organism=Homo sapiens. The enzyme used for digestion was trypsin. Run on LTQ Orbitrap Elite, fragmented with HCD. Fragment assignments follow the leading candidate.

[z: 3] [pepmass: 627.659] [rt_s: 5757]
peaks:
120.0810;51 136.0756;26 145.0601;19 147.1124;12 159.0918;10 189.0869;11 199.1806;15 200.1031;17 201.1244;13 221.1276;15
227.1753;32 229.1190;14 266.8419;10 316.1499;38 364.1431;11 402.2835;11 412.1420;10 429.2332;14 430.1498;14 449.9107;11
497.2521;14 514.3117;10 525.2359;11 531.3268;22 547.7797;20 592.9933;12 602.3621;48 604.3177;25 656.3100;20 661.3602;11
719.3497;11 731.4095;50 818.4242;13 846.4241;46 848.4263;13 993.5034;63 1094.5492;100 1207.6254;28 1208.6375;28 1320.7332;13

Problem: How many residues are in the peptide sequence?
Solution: It contains 17 residues.

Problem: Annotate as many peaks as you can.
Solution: 147.1124 [y1] | 402.2835 [y3] | 531.3268 [y4] | 602.3621 [y5] | 731.4095 [y6] | 846.4241 [y7] | 993.5034 [y8] | 497.2521 [y8++] | 1094.5492 [y9] | 547.7797 [y9++] | 1207.6254 [y10] | 604.3177 [y10++] | 1320.7332 [y11] | 818.4242 [y14++] | 145.0601 [b2] | 430.1498 [b5-H2O] | 189.0869 [int TS] | 199.1806 [int LL-CO] | 201.1244 [int DL-CO] | 227.1753 [int LL] | 229.1190 [int DL] | 316.1499 [int SDL] | 429.2332 [int SDLL] | 120.0810 [F immonium] | 1208.6375 [y10 iso1]

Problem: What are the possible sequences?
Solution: SGTSDLLLTFDEAEVRK - 0.99

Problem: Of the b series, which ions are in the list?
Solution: b2.

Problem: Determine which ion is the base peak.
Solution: At m/z 1094.5492: y9, corresponding to the last 9 residues (TFDEAEVRK), charge 1+.

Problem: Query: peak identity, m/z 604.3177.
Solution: The signal at m/z 604.3177 is annotated y10++: the last 10 residues (LTFDEAEVRK), charge 2+.